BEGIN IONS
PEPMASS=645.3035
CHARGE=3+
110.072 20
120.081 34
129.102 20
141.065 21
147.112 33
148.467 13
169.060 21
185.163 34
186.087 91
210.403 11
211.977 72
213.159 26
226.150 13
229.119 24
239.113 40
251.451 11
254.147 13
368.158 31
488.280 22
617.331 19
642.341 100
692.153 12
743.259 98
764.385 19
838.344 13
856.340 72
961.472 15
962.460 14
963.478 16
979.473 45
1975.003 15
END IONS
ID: THEMEDLVNTFENQVK, probability 0.99
Theoretical neutral mass: 1932.8887 Da | Matched intensity: 59% | Backbone bonds with an ion: 9 of 15 | Species: Bacillus subtilis | Precursor neutral mass: 1932.889 Da | Residues whose order the peaks leave open: T1-H2, M4-D6, N9-T10, N13-V15
Matched peaks: 110.07 -> imm. H, 120.08 -> imm. F, 129.10 -> y(1)-H2O, 147.11 -> y(1), 185.16 -> int(LV-CO), 213.16 -> int(LV), 229.12 -> int(DL), 239.11 -> b(2), 368.16 -> b(3), 488.28 -> y(4), 617.33 -> y(5), 743.26 -> b(6), 764.39 -> y(6), 838.34 -> b(7)-H2O, 856.34 -> b(7), 961.47 -> y(8)-H2O, 962.46 -> y(8)-NH3, 979.47 -> y(8)

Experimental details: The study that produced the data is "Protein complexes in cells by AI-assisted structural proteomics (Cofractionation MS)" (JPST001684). Sample: Bacillus subtilis subsp. subtilis str. 168. Protease for the digest: trypsin. The data come from Q Exactive.